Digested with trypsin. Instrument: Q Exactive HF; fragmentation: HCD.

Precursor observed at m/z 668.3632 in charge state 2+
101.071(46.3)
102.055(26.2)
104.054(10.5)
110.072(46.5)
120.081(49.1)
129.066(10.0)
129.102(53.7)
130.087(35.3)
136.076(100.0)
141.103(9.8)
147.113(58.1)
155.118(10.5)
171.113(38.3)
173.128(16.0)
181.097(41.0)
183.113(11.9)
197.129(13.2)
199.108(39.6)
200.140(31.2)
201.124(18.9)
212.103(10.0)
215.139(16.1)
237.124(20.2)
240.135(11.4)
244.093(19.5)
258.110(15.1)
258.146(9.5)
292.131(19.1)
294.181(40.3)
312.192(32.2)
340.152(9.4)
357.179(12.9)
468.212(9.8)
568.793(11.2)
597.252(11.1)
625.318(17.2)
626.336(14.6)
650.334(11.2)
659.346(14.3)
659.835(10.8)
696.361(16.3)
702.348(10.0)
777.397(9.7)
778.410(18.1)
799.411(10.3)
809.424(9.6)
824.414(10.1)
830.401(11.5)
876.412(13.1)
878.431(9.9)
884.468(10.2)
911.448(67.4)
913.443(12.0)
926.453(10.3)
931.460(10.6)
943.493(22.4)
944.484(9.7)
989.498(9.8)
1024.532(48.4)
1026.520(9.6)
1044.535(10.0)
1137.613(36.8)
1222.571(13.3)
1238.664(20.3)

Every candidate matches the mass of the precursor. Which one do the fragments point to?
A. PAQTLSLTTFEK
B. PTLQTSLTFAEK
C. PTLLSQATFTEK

Candidate C.

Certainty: 99%
Interpreted peaks: imm(Q) (101.07), imm(E) (102.06), imm(F) (120.08), y1-H2O (129.10), y1-NH3 (130.09), y1 (147.11), a2 (171.11), internal-LS-CO (173.13), b2-H2O (181.10), internal-LS-H2O (183.11), internal-TL-H2O (197.13), b2 (199.11), internal-LS (201.12), internal-TL (215.14), y2-H2O (258.15), b3-H2O (294.18), b3 (312.19), y5 (625.32), y6 (696.36), y7 (824.41), y8 (911.45), y9 (1024.53), y10 (1137.61), y11 (1238.66)